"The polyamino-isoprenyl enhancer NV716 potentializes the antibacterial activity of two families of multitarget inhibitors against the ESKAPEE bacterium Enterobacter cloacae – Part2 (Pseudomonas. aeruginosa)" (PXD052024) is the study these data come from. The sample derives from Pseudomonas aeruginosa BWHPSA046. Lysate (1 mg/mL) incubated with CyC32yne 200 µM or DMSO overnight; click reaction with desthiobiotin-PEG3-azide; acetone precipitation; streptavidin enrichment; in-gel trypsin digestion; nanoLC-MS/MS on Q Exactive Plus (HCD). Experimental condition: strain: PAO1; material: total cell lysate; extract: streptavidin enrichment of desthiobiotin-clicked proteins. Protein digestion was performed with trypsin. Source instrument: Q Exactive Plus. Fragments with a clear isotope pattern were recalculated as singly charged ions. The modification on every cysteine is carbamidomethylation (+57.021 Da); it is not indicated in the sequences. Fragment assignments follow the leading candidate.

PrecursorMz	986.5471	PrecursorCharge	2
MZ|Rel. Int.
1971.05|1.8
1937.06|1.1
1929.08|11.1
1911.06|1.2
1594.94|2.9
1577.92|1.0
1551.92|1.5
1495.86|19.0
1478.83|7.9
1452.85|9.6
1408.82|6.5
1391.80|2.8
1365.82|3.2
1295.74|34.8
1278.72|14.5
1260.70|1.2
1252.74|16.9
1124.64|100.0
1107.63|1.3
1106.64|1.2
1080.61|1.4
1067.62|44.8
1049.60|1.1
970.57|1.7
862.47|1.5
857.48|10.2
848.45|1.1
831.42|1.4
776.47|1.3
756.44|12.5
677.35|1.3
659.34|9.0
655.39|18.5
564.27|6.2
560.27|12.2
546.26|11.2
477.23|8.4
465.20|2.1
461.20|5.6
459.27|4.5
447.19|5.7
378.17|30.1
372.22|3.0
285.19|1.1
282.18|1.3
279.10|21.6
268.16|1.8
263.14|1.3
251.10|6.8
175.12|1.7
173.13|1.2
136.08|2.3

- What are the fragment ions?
  * 1124.64 = y12
* 1067.62 = y11
* 1295.74 = y13
* 378.17 = b3
* 279.10 = b2
* 1495.86 = y15
* 655.39 = y7
* 1278.72 = y13-NH3
* 756.44 = y8
* 546.26 = b5-H2O
* 857.48 = y9
* 659.34 = b6-H2O
* 477.23 = b4
* 1478.83 = y15-NH3
* 251.10 = a2
* 1408.82 = y14
* 564.27 = b5
* 459.27 = y5
* 372.22 = int. SIK(+43.01)
* 1594.94 = y16
* 1391.80 = y14-NH3
* 136.08 = imm Y
* 268.16 = int. GPL
* 970.57 = y10
* 175.12 = y1
* 831.42 = b7-NH3
* 677.35 = b6
* 263.14 = int. YV
* 1106.64 = y12-H2O
* 848.45 = b7
* 1049.60 = y11-H2O
* 285.19 = int. IK(+43.01)

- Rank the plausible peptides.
    DYVVSIK(+43.01)GPLTTPVGGGIR (prob. 0.90)

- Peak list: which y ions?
  y1, y5, y7, y8, y9, y10, y11, y12, y13, y14, y15 and y16.